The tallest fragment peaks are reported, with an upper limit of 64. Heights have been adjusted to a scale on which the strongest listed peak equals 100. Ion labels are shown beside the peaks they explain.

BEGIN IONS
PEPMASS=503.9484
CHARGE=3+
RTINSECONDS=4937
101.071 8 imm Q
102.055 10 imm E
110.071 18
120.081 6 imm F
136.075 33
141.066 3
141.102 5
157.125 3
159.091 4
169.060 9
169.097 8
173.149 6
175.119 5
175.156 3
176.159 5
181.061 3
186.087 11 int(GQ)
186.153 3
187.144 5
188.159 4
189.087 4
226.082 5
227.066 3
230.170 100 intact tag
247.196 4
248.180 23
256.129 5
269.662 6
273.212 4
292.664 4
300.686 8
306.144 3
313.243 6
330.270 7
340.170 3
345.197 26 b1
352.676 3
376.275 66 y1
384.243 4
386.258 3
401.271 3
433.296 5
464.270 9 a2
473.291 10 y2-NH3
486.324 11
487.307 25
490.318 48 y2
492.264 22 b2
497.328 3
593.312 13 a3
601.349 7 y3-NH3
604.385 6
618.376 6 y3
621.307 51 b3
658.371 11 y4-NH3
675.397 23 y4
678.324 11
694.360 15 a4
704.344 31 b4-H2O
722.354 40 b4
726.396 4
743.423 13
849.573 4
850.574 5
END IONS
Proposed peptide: [+229.1629]-DFETIGQNK[+229.1629]
How sure: confident
Modified residues: a TMT 6/10/11-plex tag on the N-terminus and a TMT 6/10/11-plex tag on K9
Molecular formula: C61[13C]8H110N14[15N]2O21
Theoretical neutral mass: 1508.8241 Da
Mass error: -0.5 ppm
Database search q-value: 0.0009
Species: Mus musculus
Neutral mass: 1508.823 Da
Order not fixed by the main ion series: none

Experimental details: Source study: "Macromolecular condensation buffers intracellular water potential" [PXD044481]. The sample was taken from Mus musculus. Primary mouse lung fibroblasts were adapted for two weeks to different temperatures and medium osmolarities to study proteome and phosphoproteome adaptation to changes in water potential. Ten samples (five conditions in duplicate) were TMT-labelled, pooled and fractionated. The sample: material: primary lung fibroblasts; tmt channels: control, hypoosmotic, hyperosmotic, low temperature, high temperature (duplicates) mixed in one run. The peptides come from proteins digested with trypsin. Data were collected with HCD fragmentation on Q Exactive.